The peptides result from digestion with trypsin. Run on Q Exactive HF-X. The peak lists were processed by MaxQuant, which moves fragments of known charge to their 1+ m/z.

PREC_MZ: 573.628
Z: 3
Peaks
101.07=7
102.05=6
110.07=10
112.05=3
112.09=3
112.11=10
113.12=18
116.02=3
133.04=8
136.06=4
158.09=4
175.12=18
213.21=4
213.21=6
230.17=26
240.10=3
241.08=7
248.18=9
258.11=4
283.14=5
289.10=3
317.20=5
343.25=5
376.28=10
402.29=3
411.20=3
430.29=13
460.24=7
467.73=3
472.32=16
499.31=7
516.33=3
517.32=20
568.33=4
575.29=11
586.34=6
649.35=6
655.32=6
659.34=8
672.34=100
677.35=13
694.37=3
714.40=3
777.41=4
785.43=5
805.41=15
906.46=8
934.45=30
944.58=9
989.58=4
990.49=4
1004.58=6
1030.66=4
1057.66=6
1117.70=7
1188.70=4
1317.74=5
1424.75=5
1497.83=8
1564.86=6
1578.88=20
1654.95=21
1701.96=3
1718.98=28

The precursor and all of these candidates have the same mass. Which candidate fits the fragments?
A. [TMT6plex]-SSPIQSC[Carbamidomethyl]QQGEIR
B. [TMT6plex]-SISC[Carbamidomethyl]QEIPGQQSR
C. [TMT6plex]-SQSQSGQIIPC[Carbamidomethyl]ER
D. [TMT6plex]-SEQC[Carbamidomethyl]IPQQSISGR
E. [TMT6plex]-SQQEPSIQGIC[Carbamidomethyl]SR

Candidate B. Looking at matched b and y ions, we get 2 for A, 10 for B, 2 for C, 2 for D and 2 for E.

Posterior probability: 0.99
Marked peaks:
ion	m/z
y(6)	672.34
b(6)	934.45
tag ion	230.17
b(3)	517.32
y(1)	175.12
b(5)	805.41
b(2)	430.29
b(4)	677.35
y(5)	575.29
a(6)	906.46
imm C(cam)	133.04
b(4)-H2O	659.34
imm Q	101.07
b(3)-H2O	499.31
imm E	102.05
y(6)-NH3	655.32
a(4)	649.35
internal PGQ	283.14
y(7)	785.43
b(1)	317.20
y(1)-NH3	158.09
a(5)	777.41
internal QE	258.11
imm R-NH3	112.09
internal QE-H2O	240.10
internal PGQQ	411.20
internal C[Carbamidomethyl]Q	289.10
a(2)	402.29